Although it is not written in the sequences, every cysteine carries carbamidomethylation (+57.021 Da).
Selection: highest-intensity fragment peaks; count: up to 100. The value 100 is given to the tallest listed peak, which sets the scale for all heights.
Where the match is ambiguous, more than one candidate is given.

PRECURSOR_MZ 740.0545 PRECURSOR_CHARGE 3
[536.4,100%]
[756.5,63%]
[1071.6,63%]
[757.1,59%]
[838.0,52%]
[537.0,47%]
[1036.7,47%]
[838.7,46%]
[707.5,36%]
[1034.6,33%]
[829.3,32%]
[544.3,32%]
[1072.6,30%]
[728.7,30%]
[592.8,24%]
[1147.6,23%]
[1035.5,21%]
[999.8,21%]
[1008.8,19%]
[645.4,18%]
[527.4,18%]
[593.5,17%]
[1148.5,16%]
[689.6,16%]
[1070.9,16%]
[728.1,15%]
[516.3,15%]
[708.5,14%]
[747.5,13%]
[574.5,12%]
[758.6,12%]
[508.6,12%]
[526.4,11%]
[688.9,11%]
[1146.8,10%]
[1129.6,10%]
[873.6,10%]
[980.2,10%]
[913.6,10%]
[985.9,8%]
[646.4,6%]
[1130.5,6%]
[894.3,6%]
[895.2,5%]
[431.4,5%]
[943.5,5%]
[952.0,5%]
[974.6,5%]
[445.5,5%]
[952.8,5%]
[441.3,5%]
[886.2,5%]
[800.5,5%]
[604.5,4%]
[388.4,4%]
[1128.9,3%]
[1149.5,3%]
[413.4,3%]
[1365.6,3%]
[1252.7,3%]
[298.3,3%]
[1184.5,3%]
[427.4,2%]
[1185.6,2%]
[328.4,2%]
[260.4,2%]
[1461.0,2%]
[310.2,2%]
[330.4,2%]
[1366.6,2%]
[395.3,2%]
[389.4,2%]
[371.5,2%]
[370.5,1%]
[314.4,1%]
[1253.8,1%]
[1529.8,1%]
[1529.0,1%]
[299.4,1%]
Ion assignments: 536.4 y(9)++, 756.5 y(13)++, 1071.6 y(9)+, 838.0 y(14)++, 1036.7 b(18)++, 707.5 b(6)+, 1034.6 b(9)+, 544.3 b(5)+, 1072.6 y(9)+ 13C, 592.8 y(10)++, 1147.6 b(10)+, 1035.5 b(9)+ 13C, 1008.8 y(17)++, 645.4 y(5)+, 1148.5 b(10)+ 13C, 516.3 y(4)+, 708.5 b(6)+ 13C, 747.5 y(13)-H2O++, 574.5 b(10)++, 758.6 y(6)+, 1129.6 b(10)-H2O+, 873.6 y(7)+, 980.2 b(17)++, 646.4 y(5)+ 13C, 1130.5 b(10)-H2O+ 13C, 431.4 b(4)+, 952.0 y(16)++, 974.6 y(8)+, 388.4 y(3)+, 298.3 b(3)-H2O+, 389.4 y(3)+ 13C
Putative peptide: TTLDIYPTELPTDLEQQLK
How sure: 99%
Competing matches: none close
Mods: none
Formula: C99H160N22O35
Precursor mass error: +0.0 ppm
Explained intensity: 60%
Source protein: Protein translocase subunit SecA (secA, B1XL02)
Location: 563-581
Neutral mass: 2217.142 Da
Order not fixed by the main ion series: P7-E9

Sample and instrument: The study's record names Synechococcus sp. and Picosynechococcus sp. PCC 7002. Sample conditions: strain: PCC 7002; material: cells; medium: A+ medium, 37 °C, continuous light; treatment: biotin-phenol 2.5 mM 30 min then H2O2 10 mM 1 min (APEX2 labelling); extract: streptavidin enrichment of biotinylated proteins, on-bead trypsin digest. Protein cleavage by trypsin. The instrument was Q Exactive HF-X. Fragment m/z values are accurate only to about 0.5.